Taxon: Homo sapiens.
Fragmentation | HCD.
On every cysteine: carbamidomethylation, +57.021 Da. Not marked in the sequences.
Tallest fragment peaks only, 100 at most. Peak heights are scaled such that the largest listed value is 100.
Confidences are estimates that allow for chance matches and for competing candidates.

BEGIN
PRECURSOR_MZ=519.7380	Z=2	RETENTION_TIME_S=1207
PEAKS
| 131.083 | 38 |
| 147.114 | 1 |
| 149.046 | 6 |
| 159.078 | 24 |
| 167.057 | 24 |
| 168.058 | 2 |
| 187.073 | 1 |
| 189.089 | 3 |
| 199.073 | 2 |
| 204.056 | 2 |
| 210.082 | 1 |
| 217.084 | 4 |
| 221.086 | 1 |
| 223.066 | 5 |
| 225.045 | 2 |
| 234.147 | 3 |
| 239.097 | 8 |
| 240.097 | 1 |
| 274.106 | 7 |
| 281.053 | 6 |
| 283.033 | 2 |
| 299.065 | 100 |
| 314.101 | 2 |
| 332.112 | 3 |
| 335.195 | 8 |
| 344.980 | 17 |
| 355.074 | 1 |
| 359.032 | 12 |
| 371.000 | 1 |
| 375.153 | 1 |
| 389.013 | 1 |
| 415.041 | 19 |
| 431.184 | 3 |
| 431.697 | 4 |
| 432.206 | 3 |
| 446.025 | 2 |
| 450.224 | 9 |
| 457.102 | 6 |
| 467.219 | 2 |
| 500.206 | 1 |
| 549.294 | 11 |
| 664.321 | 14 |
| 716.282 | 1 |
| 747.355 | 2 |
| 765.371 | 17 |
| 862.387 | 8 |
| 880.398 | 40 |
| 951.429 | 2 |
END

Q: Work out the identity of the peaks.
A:
y1: 147.114
y2: 234.147
y3: 335.195
y4: 450.224
y5: 549.294
y6: 664.321
y7: 765.371
y8: 880.398
y9: 951.429
b2: 159.078
b3: 274.106
b4: 375.153
y7-H2O: 747.355
y8-H2O: 862.387
y8-H2O²⁺: 431.697
y9-H2O²⁺: 467.219
a2: 131.083
internal-AD: 187.073
internal-TS: 189.089
internal-DT-H2O: 199.073
internal-DT: 217.084
internal-DTD-H2O: 314.101
internal-DTD: 332.112
internal-DTDV: 431.184

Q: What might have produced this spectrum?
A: SADTDVDTSK
P(correct): 0.99

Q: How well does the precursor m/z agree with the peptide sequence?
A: theoretical_mz=519.7329; error=+9.8 ppm.

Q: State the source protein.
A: Beta-adducin (ADD2, P35612), residues 672 to 681.

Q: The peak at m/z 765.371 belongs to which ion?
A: The signal at m/z 765.371 corresponds to y7, namely the last 7 residues (TDVDTSK), charge 1+.

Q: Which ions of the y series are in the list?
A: y1, y2, y3, y4, y5, y6, y7, y8 and y9.